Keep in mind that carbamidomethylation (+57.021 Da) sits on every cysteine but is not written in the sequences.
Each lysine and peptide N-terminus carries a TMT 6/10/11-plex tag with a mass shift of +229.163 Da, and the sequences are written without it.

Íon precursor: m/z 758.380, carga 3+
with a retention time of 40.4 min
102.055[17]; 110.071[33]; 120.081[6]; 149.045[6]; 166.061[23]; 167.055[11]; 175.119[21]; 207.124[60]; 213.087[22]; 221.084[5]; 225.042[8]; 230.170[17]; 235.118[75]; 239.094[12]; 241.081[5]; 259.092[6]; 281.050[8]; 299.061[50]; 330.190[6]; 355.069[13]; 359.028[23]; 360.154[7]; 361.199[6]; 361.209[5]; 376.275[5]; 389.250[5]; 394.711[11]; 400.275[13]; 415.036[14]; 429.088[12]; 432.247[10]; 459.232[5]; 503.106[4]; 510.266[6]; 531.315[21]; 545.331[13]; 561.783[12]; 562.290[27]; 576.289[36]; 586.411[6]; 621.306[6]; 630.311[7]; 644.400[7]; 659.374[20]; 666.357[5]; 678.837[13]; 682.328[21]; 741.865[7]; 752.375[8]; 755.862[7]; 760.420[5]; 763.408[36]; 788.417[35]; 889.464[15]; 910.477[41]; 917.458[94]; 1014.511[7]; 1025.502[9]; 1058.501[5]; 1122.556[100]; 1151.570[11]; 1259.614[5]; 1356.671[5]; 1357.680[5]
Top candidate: GIMQEEPHPDFPGVSTFR (0.99)
Modifications: only the fixed ones
Chemical formula: C99[13C]4H154N25[15N]O30S
Cleavages seen: 13 of 17
Protein: Tripartite tricarboxylate transporter substrate binding protein (DQK91_02585, A0A6P1ZQS4)
Residues: 219-236
Taxon: Oceanidesulfovibrio marinus
Peptide ends: one end was not made by the enzyme
Order taken from the database: G1-I2, G13-V14, S15-F17
Matched peaks: 175.119 y1, 510.266 y4, 666.357 y6, 763.408 y7, 910.477 y8, 1025.502 y9, 1122.556 y10, 561.783 y10^2, 1259.614 y11, 630.311 y11^2, 1356.671 y12, 678.837 y12^2, 400.275 b2, 531.315 b3, 659.374 b4, 788.417 b5, 917.458 b6, 1014.511 b7, 1151.570 b8, 576.289 b8^2, 682.328 b10^2, 755.862 b11^2, 621.306 y11-H2O^2, 760.420 a5, 889.464 a6, 752.375 precursor-H2O^3, 207.124 internal PH-CO, 213.087 internal PD, 235.118 internal PH, 241.081 internal EE-H2O, 259.092 internal EE, 360.154 internal PDF, 102.055 immonium E, 110.071 immonium H, 120.081 immonium F, 230.170 tag ion, 1357.680 y12 13C

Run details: Organism of origin: Oceanidesulfovibrio marinus. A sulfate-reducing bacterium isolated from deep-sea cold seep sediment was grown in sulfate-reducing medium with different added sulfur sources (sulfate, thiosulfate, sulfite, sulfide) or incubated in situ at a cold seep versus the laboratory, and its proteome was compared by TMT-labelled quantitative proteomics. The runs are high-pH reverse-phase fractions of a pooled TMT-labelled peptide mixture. Sample conditions: run type: fraction series; strain: CS1; material: cells. The proteins had been digested by trypsin. Run on Q Exactive Plus, fragmented with HCD.